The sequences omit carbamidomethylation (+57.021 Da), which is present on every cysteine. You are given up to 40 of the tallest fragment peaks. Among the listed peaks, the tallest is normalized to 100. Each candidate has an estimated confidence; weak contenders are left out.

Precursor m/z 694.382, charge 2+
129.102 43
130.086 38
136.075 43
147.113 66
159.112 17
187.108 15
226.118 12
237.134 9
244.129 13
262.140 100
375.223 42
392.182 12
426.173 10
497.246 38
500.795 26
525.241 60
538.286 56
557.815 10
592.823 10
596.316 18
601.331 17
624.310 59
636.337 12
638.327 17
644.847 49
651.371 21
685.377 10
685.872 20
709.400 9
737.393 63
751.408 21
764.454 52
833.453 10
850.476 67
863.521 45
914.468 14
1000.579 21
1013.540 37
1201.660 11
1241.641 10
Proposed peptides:
  VSSNHVLIYLDK: 99%
Modified residues: none
Calculated monoisotopic mass: 1386.7507 Da
Intensity explained: 95%
Bonds covered: 11 of 11
Protein: Alpha-2-macroglobulin (A2M, P01023)
Order not shown by the fragments: none
Identified fragments: 129.102 = y1-H2O | 130.086 = y1-NH3 | 136.075 = immonium Y | 147.113 = y1 | 159.112 = a2 | 187.108 = b2 | 237.134 = int. HV | 244.129 = y2-H2O | 262.140 = y2 | 375.223 = y3 | 392.182 = int. YLD | 426.173 = int. SSNH | 497.246 = a5 | 500.795 = y8(2+) | 525.241 = b5 | 538.286 = y4 | 557.815 = y9(2+) | 592.823 = y10-NH3(2+) | 596.316 = a6 | 601.331 = y10(2+) | 624.310 = b6 | 636.337 = y11-NH3(2+) | 644.847 = y11(2+) | 651.371 = y5 | 685.377 = precursor-H2O(2+) | 685.872 = precursor-NH3(2+) | 709.400 = a7 | 737.393 = b7 | 764.454 = y6 | 833.453 = b8-NH3 | 850.476 = b8 | 863.521 = y7 | 1000.579 = y8 | 1013.540 = b9 | 1201.660 = y10 | 1241.641 = b11

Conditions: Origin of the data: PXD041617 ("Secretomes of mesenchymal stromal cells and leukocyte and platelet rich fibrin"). The material is from Homo sapiens. The study compares the secreted proteome of human bone marrow mesenchymal stromal cells with that of leukocyte- and platelet-rich fibrin, an established growth-factor therapy, in the context of wound healing and regeneration. Conditioned media from three donors per group were analysed by label-free quantitative proteomics, with an additional pooled sample per group. Conditions of this sample: material: L-PRF conditioned medium; extract: conditioned medium, 3 kDa ultrafiltration. The protease here was trypsin. Acquisition: HCD on LTQ Orbitrap Elite.